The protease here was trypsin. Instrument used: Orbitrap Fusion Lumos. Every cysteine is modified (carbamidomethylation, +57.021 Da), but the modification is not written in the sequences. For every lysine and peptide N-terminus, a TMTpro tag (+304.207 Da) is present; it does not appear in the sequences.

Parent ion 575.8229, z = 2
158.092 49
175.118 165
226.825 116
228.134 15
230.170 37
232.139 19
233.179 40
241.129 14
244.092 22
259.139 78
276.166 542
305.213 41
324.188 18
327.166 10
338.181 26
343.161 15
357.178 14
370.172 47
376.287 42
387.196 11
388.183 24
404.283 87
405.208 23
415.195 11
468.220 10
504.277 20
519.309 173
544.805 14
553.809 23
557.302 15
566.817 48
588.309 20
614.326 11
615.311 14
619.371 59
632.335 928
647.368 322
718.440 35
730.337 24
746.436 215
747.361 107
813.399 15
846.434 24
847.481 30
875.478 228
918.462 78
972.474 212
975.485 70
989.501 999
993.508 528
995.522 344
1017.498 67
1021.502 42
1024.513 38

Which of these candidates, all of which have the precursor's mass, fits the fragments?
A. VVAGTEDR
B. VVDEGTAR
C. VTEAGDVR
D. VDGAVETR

D: VDGAVETR.

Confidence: almost certain
Fragment assignments:
158.09 y1-NH3
175.12 y1
228.13 internal GAV
244.09 internal DGA
259.14 y2-NH3
276.17 y2
305.21 cleaved tag
343.16 internal DGAV
357.18 internal GAVE
376.29 a1
387.20 y3-H2O
388.18 y3-NH3
404.28 b1
405.21 y3
504.28 y4
519.31 b2
557.30 y5-H2O
566.82 prec-H2O^2
614.33 y6-H2O
615.31 y6-NH3
619.37 a4
632.34 y6
647.37 b4
718.44 a5
730.34 y7-NH3
746.44 b5
747.36 y7
847.48 a6
875.48 b6